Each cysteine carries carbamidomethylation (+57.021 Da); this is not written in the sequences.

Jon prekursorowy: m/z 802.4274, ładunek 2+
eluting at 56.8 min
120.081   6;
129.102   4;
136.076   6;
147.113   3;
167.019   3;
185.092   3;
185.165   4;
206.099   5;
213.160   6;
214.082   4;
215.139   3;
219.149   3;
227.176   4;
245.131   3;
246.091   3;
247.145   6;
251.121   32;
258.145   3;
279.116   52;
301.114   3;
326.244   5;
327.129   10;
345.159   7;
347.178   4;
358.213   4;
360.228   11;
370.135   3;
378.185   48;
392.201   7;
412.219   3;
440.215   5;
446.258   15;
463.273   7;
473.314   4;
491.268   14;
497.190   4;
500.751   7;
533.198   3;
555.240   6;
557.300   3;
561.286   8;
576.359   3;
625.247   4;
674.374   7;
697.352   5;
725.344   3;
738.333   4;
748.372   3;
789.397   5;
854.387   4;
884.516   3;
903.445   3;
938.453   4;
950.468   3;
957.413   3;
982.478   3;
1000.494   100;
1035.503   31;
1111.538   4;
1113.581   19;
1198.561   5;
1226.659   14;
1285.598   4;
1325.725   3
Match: MFVLLPNDIDGLEK
Certainty: very strong
Molecular formula: C73H118N16O22S; Theoretical neutral mass: 1602.8327 Da; Mass error: +4.7 ppm; Share of listed intensity explained: 74%; Taxon: Homo sapiens; Neutral mass: 1602.840 Da
Annotated peaks:
F immonium: 120.081
y_1-H2O: 129.102
y_1: 147.113
internal VL-CO: 185.165
internal VL: 213.160
internal FV-CO: 219.149
internal LL: 227.176
internal FV: 247.145
a_2: 251.121
y_2-H2O: 258.145
b_2: 279.116
internal VLL: 326.244
internal PND: 327.129
internal FVL: 360.228
b_3: 378.185
internal LPND: 440.215
y_4: 446.258
a_4: 463.273
internal FVLL: 473.314
b_4: 491.268
y_9 2+: 500.751
internal PNDID: 555.240
y_10 2+: 557.300
y_5: 561.286
y_6: 674.374
y_7: 789.397
y_8: 903.445
y_9-H2O: 982.478
y_9: 1000.494
y_10: 1113.581
y_11: 1226.659
y_12: 1325.725

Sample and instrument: The sample is from Homo sapiens. Method used for fragmentation: HCD.